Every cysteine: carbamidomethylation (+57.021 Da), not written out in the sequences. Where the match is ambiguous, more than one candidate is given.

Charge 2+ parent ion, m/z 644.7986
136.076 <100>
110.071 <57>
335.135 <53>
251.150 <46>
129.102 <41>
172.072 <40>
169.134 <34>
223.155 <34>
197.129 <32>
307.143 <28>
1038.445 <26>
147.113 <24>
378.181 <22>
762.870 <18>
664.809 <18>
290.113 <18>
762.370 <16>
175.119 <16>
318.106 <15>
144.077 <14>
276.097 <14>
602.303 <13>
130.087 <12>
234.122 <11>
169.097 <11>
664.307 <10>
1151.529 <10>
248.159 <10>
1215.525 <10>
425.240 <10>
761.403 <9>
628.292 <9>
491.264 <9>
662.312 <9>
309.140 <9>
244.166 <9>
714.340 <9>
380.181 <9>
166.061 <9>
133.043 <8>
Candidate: HLNFDVSDEGR (prob. 0.80) or other (prob. 0.20)
Observed mass: 1287.583 Da
Fragment assignments: 110.071 is immonium H; 175.119 is y1; 223.155 is a2; 251.150 is b2; 662.312 is y6; 1038.445 is y9; 1151.529 is y10

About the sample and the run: In terms of species, the sample is from Dreissena rostriformis bugensis. Digestive gland lysed in urea/thiourea/CHAPS buffer, sonicated, reduced, alkylated and trypsin-digested in solution; nano-LC on PepMap C18 (50 cm) with 170 min gradient; Q Exactive HF-X data-dependent acquisition, top 15. Recorded for this sample: material: digestive gland. Digestion was done with trypsin. Mass spectrometer used: Q Exactive HF-X.